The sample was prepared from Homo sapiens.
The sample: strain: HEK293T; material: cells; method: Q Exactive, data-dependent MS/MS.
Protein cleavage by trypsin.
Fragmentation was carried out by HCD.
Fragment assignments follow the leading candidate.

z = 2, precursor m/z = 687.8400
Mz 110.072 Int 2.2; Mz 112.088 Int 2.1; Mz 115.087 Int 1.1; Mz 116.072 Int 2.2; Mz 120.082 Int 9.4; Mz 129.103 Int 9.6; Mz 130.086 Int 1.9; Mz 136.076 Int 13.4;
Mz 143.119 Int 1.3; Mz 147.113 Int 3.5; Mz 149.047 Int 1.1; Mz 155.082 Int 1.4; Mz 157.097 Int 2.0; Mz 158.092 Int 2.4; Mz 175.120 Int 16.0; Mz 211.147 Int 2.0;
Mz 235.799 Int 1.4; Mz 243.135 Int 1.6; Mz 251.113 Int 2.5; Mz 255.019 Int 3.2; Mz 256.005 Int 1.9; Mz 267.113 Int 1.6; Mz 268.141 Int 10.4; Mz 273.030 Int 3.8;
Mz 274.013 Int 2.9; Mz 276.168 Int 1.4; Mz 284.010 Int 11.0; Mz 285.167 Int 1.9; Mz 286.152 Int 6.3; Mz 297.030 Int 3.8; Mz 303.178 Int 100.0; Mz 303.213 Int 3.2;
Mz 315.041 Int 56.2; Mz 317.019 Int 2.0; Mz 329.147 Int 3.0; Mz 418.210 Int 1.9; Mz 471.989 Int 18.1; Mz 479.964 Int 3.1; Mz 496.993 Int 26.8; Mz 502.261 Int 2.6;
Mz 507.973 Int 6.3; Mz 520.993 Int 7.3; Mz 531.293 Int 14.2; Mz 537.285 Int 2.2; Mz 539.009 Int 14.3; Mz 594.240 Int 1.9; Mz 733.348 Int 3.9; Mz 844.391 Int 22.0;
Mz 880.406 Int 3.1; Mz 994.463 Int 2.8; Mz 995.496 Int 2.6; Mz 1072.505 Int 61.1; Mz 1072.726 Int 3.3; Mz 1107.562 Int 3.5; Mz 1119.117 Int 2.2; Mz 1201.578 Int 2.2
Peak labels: 175.12 (y1 +R), 303.18 (y2 +Q), 418.21 (y3 +D), 531.29 (y4 +L), 733.35 (y6 +SD), 880.41 (y7 +F), 994.46 (y8 +N), 1107.56 (y9 +I), 268.14 (b2 +(pyro)-QR), 844.39 (b7), 1072.51 (b9 +LD), 158.09 (y1-17), 285.17 (y2-18), 286.15 (y2-17), 251.11 (b2-17), 112.09 (imm(R-17)), 120.08 (imm(F))
Likeliest peptide: (pyro)-QRINFSDLDQR
Confidence: 0.90
Other candidates: nothing close
PTMs: cyclisation to pyroglutamate on the N-terminus | Molecular formula: C58H91N19O20 | Calculated monoisotopic mass: 1373.6688 Da | Precursor mass error: -2.4 ppm | Bonds covered: 8 of 10 | Organism: Homo sapiens | Order not shown by the fragments: Q1-R2, S6-D7